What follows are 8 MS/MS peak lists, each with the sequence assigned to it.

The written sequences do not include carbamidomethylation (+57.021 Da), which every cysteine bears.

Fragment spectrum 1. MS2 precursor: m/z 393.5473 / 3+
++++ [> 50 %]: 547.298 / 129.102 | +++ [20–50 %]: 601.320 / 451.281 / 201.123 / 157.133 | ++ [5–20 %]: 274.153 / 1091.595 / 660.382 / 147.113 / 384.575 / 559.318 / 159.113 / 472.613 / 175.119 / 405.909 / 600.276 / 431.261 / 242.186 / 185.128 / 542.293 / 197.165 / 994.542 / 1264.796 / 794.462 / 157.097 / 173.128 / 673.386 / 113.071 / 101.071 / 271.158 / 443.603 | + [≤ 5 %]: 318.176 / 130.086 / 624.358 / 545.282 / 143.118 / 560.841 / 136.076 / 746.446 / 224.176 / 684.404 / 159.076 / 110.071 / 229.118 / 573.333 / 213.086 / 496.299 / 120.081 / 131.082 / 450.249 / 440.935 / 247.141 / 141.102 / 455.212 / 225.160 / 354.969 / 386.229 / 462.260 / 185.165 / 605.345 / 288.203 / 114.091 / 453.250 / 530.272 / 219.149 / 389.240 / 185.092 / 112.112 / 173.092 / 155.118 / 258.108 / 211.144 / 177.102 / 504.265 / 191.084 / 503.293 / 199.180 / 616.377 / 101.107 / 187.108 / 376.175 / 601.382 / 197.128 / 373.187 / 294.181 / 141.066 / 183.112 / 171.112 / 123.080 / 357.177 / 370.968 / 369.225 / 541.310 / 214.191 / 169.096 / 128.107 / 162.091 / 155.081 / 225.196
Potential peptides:
1) SPAEGLQAHLR, fairly confident, 90%
PTMs: none
Chemical formula: C50H83N17O16
Calculated monoisotopic mass: 1177.6204 Da
Share of listed intensity explained: 11%
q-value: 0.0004
Peak identities: 1091.595 [y10], 175.119 [y1], 994.542 [y9], 794.462 [y7], 157.097 [a2], 101.071 [immonium Q], 624.358 [y5], 110.071 [immonium H], 496.299 [y4], 462.260 [y8++], 288.203 [y2], 453.250 [y8-H2O++], 185.092 [b2], 369.225 [y6++]

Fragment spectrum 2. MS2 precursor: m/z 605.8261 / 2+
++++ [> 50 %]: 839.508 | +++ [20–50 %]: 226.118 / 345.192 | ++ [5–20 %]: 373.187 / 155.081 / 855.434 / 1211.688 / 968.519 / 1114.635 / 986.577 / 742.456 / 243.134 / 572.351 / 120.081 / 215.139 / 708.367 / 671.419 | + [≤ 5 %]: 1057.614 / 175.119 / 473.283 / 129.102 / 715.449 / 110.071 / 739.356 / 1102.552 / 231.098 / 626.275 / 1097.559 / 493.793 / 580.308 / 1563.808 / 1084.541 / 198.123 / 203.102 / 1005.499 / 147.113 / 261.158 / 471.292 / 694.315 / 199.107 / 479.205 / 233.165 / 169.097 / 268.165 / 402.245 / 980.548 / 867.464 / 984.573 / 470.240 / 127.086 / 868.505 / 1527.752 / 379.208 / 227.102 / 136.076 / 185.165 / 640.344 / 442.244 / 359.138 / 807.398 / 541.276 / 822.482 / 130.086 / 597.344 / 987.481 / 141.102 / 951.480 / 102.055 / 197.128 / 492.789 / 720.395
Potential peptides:
1) LEIFQEYIR, fairly confident, 90%
PTMs: none
Chemical formula: C57H87N13O16
Calculated monoisotopic mass: 1209.6394 Da
Share of listed intensity explained: 15%
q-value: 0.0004
Peak identities: 855.434 [y6], 968.519 [y7], 243.134 [b2], 120.081 [immonium F], 215.139 [a2], 708.367 [y5], 175.119 [y1], 1097.559 [y8], 580.308 [y4], 136.076 [immonium Y], 102.055 [immonium E]

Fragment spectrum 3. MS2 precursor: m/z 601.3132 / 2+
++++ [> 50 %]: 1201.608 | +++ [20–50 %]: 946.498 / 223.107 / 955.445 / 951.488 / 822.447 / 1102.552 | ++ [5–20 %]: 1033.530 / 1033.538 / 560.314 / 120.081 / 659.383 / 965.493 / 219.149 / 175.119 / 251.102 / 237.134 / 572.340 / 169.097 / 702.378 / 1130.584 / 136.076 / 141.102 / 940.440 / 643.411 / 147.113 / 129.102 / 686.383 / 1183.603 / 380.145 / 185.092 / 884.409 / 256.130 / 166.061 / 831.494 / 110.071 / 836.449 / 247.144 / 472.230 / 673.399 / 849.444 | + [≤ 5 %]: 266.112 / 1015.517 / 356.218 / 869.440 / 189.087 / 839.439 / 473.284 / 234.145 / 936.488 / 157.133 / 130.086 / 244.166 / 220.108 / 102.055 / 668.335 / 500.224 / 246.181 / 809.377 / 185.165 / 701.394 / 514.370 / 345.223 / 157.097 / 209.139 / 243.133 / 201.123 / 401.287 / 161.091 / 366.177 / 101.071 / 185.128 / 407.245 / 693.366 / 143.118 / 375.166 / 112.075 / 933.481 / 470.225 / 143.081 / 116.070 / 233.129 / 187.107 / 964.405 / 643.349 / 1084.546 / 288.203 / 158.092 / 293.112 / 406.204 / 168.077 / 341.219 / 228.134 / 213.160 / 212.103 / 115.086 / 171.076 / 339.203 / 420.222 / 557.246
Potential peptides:
1) VHETDLNFVK, fairly confident, 90%
PTMs: none
Chemical formula: C54H84N14O17
Calculated monoisotopic mass: 1200.6139 Da
Share of listed intensity explained: 15%
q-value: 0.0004
Peak identities: 1102.552 [y9], 120.081 [immonium F], 965.493 [y8], 237.134 [b2], 147.113 [y1], 129.102 [y1-H2O], 110.071 [immonium H], 836.449 [y7], 130.086 [y1-NH3], 102.055 [immonium E], 246.181 [y2], 809.377 [b7], 209.139 [a2], 366.177 [b3], 1084.546 [y9-H2O]

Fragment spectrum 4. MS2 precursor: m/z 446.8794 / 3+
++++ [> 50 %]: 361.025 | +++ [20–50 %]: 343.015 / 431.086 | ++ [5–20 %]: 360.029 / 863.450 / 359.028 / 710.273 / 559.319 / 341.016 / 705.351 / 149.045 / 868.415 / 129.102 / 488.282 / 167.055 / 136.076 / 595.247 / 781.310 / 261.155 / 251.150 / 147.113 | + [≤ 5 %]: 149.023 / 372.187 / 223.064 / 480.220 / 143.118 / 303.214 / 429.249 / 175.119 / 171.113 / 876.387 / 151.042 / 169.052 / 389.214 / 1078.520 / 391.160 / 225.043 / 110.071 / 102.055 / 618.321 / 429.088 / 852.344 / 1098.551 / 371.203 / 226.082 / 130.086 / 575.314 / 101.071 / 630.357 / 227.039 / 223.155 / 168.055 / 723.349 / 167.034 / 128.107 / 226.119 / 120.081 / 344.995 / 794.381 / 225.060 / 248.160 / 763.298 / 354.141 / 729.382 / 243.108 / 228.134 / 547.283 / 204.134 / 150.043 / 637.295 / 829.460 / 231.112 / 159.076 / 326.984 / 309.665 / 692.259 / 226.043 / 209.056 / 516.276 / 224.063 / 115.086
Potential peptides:
1) ENQVYSAEDKR, fairly confident, 90%
PTMs: none
Chemical formula: C55H87N17O22
Calculated monoisotopic mass: 1337.6212 Da
Share of listed intensity explained: 11%
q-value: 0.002
Peak identities: 705.351 [y6], 868.415 [y7], 136.076 [immonium Y], 303.214 [y2], 175.119 [y1], 1078.520 [y9-NH3], 102.055 [a1], 618.321 [y5], 226.082 [b2-H2O], 101.071 [immonium Q], 354.141 [b3-H2O], 547.283 [y4], 309.665 [y5++]

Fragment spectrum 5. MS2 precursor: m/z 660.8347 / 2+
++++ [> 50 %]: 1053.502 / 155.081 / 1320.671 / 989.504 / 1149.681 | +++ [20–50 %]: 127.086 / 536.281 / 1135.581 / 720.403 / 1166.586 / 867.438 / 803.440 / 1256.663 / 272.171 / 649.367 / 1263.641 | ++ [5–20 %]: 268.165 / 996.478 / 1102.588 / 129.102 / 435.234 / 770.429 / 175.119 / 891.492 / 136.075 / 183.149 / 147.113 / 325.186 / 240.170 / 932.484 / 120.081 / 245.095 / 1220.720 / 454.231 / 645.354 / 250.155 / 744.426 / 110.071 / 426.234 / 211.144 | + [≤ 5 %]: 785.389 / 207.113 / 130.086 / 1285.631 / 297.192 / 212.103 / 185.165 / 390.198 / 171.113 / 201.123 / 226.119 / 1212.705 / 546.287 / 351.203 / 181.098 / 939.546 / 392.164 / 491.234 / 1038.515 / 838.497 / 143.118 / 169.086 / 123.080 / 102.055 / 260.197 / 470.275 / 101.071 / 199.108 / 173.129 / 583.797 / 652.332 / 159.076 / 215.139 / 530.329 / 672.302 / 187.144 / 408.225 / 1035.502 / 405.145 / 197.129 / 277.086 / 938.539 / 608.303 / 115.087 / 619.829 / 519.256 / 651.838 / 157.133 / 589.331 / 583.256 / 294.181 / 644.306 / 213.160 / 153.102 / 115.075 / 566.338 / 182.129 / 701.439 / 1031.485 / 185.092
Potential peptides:
1) GPLGEM[Oxidation]AITYPR, confident, 99%
PTMs: oxidation on M6
Chemical formula: C58H93N15O18S
Calculated monoisotopic mass: 1319.6544 Da
Share of listed intensity explained: 64%
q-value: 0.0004
Peak identities: 1053.502 [y9], 155.081 [b2], 989.504 [y9-CH4SO], 127.086 [a2], 536.281 [y4], 720.403 [y6], 1166.586 [y10], 867.438 [y7], 803.440 [y7-CH4SO], 272.171 [y2], 649.367 [y5], 1263.641 [y11], 268.165 [b3], 996.478 [y8], 1102.588 [y10-CH4SO], 435.234 [y3], 175.119 [y1], 136.075 [immonium Y], 183.149 [internal-PL-CO], 325.186 [b4], 240.170 [a3], 932.484 [y8-CH4SO], 454.231 [b5], 250.155 [b3-H2O], 426.234 [a5], 211.144 [internal-PL], 785.389 [b8], 297.192 [a4], 171.113 [internal-LG], 143.118 [internal-LG-CO], 102.055 [immonium E], 583.797 [y10++], 215.139 [internal-IT], 672.302 [b7], 187.144 [internal-IT-CO], 405.145 [internal-GEM[Oxidation]A], 197.129 [internal-IT-H2O], 277.086 [internal-EM[Oxidation]], 608.303 [b7-CH4SO], 519.256 [y4-NH3], 583.256 [b6-H2O], 644.306 [a7], 1031.485 [b10-H2O]

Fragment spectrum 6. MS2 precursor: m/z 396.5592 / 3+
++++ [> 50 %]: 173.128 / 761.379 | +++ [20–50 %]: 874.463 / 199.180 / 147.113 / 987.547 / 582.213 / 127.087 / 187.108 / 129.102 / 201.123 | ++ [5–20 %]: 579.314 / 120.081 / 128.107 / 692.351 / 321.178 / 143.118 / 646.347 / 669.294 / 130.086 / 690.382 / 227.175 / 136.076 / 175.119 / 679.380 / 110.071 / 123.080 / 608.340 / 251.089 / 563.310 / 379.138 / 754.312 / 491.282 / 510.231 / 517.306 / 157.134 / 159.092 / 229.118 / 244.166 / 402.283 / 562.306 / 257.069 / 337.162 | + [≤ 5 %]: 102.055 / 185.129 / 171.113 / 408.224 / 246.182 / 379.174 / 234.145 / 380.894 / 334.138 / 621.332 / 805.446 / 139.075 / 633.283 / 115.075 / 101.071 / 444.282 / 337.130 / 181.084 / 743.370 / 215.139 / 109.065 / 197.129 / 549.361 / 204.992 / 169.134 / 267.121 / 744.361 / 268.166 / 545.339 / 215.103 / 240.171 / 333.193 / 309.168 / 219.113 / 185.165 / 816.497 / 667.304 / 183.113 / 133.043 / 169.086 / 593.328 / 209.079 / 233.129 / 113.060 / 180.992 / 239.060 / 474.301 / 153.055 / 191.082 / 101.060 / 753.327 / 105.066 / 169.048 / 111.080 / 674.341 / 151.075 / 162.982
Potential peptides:
1) SILLDEDRVK, confident, 99%
PTMs: none
Chemical formula: C51H90N14O18
Calculated monoisotopic mass: 1186.6558 Da
Share of listed intensity explained: 42%
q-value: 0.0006
Peak identities: 173.128 [a2], 761.379 [y6], 874.463 [y7], 147.113 [y1], 987.547 [y8], 129.102 [y1-H2O], 201.123 [b2], 646.347 [y5], 130.086 [y1-NH3], 517.306 [y4], 402.283 [y3], 102.055 [immonium E], 246.182 [y2], 743.370 [y6-H2O], 183.113 [b2-H2O]

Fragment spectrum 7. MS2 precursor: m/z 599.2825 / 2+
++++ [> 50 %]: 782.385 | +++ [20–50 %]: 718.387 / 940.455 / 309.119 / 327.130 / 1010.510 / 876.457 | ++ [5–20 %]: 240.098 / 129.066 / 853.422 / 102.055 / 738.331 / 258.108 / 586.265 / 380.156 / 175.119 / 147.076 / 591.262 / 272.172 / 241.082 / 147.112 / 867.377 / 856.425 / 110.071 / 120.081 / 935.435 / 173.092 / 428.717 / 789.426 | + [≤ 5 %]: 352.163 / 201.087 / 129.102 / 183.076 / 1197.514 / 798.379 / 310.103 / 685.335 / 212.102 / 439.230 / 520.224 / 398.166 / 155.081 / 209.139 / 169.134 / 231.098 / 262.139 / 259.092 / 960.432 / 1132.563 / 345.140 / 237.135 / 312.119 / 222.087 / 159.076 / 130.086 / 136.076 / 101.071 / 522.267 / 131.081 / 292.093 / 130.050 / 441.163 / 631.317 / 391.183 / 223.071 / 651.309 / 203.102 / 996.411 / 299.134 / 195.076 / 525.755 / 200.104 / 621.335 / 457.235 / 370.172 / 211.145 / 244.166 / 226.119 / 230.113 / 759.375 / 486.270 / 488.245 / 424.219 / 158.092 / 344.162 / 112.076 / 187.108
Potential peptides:
1) EQSAPVM[Oxidation]YTR, confident, 99%
PTMs: oxidation on M7
Chemical formula: C50H80N14O18S
Calculated monoisotopic mass: 1196.5496 Da
Share of listed intensity explained: 57%
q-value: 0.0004
Peak identities: 782.385 [y6], 718.387 [y6-CH4SO], 940.455 [y8], 327.130 [b3-H2O], 876.457 [y8-CH4SO], 240.098 [b2-H2O], 853.422 [y7], 102.055 [a1], 258.108 [b2], 586.265 [y4], 175.119 [y1], 241.082 [b2-NH3], 789.426 [y7-CH4SO], 685.335 [y5], 439.230 [y3], 398.166 [b4-H2O], 345.140 [b3], 159.076 [internal-SA], 136.076 [immonium Y], 101.071 [immonium Q], 522.267 [y4-CH4SO], 131.081 [internal-SA-CO], 525.755 [y9-H2O++], 621.335 [y5-CH4SO], 230.113 [a2], 158.092 [y1-NH3], 344.162 [internal-PVM[Oxidation]]

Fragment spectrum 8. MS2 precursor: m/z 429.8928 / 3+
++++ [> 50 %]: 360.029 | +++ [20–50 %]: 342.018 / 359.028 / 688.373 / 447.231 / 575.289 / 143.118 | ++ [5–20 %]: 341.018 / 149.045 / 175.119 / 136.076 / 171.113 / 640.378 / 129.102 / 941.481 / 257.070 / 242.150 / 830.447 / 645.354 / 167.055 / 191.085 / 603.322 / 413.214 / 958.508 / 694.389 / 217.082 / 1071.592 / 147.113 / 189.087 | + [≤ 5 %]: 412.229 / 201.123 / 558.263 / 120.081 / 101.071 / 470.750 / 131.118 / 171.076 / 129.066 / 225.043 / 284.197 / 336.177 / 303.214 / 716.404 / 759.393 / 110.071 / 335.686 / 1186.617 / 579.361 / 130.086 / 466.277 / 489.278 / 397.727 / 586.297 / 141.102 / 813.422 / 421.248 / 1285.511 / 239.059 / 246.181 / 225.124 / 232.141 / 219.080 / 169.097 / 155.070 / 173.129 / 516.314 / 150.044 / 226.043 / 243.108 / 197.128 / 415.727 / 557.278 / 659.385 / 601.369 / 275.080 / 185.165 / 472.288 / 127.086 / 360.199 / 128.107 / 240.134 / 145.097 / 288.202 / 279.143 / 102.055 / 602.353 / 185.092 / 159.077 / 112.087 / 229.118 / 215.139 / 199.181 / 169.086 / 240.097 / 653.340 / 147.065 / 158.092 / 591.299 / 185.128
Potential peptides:
1) TDIQNLNADRK, fairly confident, 90%
PTMs: none
Chemical formula: C52H90N18O20
Calculated monoisotopic mass: 1286.6579 Da
Share of listed intensity explained: 14%
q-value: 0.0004
Peak identities: 129.102 [y1-H2O], 941.481 [y8-NH3], 830.447 [y7], 603.322 [y5], 958.508 [y8], 217.082 [b2], 1071.592 [y9], 147.113 [y1], 189.087 [a2], 101.071 [immonium Q], 470.750 [y8-H2O++], 303.214 [y2], 716.404 [y6], 1186.617 [y10], 130.086 [y1-NH3], 489.278 [y4], 586.297 [y5-NH3], 813.422 [y7-NH3], 415.727 [y7++], 112.087 [immonium R-NH3]

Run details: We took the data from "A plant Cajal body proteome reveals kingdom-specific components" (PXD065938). In terms of species, the sample is from Nicotiana benthamiana. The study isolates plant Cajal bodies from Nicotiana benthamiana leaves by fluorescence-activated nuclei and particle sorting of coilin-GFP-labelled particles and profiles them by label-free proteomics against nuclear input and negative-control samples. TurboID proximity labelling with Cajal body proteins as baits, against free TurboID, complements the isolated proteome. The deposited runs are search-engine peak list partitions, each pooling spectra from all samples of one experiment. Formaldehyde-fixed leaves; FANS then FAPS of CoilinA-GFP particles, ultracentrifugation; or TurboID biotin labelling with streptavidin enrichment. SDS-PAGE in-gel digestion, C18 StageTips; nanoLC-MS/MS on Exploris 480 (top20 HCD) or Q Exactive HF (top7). The peptides come from proteins digested with trypsin. Fragment peaks have been charge-reduced to 1+ wherever their charge could be determined.